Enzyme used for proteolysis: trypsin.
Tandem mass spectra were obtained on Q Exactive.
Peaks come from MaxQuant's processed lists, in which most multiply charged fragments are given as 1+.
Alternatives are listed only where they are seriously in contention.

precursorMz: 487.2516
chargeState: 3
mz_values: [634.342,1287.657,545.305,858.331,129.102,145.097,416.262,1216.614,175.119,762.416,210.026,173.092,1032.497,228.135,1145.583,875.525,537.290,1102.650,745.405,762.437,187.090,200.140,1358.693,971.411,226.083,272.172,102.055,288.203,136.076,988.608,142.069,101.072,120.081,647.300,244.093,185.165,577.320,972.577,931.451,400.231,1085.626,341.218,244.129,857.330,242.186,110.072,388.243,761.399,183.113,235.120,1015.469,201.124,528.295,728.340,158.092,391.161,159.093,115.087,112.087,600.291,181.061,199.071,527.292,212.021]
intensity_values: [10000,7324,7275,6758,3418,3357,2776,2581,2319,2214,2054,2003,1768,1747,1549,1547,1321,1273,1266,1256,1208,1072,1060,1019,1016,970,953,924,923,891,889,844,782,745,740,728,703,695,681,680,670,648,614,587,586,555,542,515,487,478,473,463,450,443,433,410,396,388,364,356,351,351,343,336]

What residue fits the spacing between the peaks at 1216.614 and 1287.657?
The observed gap, 71.043, agrees with the residue mass of alanine (A), 71.037.

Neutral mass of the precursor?
(m/z − 1.00728) × 3 = 1458.733 Da.

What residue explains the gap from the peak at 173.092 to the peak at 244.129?
Measured gap 71.037 versus residue mass 71.037: a match to alanine (A).

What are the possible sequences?
TAAAITWQNDGRR (confidence 99%)

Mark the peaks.
imm. Q at 101.072 | imm. R-NH3 at 112.087 | a2 at 145.097 | y1-NH3 at 158.092 | imm. W at 159.093 | b2 at 173.092 | y1 at 175.119 | b3 at 244.129 | y3 at 388.243 | y5-NH3 at 600.291 | y6-NH3 at 728.340 | y7 at 931.451 | y8-NH3 at 1015.469 | y8 at 1032.497 | y9 at 1145.583 | y10 at 1216.614 | y11 at 1287.657 | y12 at 1358.693

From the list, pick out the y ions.
y1, y3, y7, y8, y9, y10, y11 and y12.